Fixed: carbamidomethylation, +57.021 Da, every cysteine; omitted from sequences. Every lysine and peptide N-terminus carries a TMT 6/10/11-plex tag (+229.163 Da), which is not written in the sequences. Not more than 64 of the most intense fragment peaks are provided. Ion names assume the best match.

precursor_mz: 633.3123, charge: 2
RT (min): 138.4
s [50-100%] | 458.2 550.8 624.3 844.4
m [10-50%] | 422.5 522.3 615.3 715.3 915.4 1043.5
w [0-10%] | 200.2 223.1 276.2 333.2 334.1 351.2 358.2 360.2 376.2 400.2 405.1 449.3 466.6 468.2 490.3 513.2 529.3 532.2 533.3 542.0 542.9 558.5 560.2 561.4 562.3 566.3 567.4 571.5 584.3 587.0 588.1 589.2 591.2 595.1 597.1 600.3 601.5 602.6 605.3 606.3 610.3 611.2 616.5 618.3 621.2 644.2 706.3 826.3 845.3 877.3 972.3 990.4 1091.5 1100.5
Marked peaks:
223.1  y2
351.2  y3
400.2  b2
529.3  b3
644.2  b4
715.3  b5
844.4  b6
915.4  b7
1043.5  b8
1100.5  b9
333.2  y3-H2O
405.1  y4-NH3
605.3  y6-NH3
826.3  b6-H2O
624.3  precursor-H2O 2+
845.3  b6 isotope
Peptide call: AVEDAEAQGF [99%]
Modified residues: only the fixed ones
Monoisotopic mass: 1264.6138 Da
Precursor error: -3.0 ppm
Intensity explained: 37%
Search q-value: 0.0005
From protein: Vacuolar protein sorting-associated protein 18 homolog (Vps18, F7F0E9)
Residues: 235-244
Residues the ladder does not order: A1-V2

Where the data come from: Species of origin: Rattus norvegicus. Experimental condition: strain: Han Wistar (RjHan:WI); time: 12 weeks on diet; diet: CDAA and CSAA animals mixed in one TMT plex. For digestion, trypsin was used. Measured on Orbitrap Fusion Lumos (CID). The fragment scans are low resolution (about ±0.5 m/z).